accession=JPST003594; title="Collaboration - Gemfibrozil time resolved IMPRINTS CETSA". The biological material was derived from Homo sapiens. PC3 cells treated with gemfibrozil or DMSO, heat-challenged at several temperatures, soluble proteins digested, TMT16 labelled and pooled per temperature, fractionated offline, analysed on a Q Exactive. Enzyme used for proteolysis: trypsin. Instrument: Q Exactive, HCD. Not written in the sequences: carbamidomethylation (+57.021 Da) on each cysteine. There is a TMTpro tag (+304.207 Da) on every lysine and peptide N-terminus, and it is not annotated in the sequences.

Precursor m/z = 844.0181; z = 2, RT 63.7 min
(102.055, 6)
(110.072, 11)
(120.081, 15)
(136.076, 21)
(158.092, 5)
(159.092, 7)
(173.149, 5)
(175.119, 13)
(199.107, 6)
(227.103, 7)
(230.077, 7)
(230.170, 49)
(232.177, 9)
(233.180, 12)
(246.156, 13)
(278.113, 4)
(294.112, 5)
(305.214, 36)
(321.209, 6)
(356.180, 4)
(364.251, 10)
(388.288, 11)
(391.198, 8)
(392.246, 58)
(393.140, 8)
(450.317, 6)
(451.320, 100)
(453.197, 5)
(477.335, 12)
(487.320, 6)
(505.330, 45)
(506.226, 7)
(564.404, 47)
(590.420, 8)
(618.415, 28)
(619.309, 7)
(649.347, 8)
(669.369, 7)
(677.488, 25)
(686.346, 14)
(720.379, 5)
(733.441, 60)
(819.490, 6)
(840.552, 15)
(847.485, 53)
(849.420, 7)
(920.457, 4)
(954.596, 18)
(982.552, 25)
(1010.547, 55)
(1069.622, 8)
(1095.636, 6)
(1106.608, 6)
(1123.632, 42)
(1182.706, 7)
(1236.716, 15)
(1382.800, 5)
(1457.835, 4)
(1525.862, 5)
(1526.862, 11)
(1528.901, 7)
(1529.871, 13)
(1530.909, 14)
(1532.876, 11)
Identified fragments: 451.320 = y1 +K | 564.404 = y2 +I | 677.488 = y3 +L | 840.552 = y4 +Y | 954.596 = y5 +N | 1069.622 = y6 +D | 1182.706 = y7 +L | 392.246 = b1 +S | 505.330 = b2 +L | 618.415 = b3 +L | 733.441 = b4 +D | 847.485 = b5 +N | 1010.547 = b6 +Y | 1123.632 = b7 +L | 1236.716 = b8 +I | 487.320 = b2-18 | 1106.608 = b7-17 | 364.251 = a1 | 477.335 = a2 | 590.420 = a3 | 819.490 = a5 | 982.552 = a6 | 1095.636 = a7 | 230.077 = internal DN | 278.113 = internal NY | 391.198 = internal NYL | 393.140 = internal DNY | 506.226 = internal LDNY | 136.076 = Imm-Y | 305.214 = tag ion
Rank 1: SLLDNYLIK
Reliability: 0.99
Calculated mass: 1686.0213 Da
Cleavages seen: 8 of 8
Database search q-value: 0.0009
Protein match: 14-3-3 protein gamma (YWHAG, P61981)
Position in protein: 102-110
Organism: Homo sapiens
Observed mass: 1686.022 Da
Termini: one end was not made by the enzyme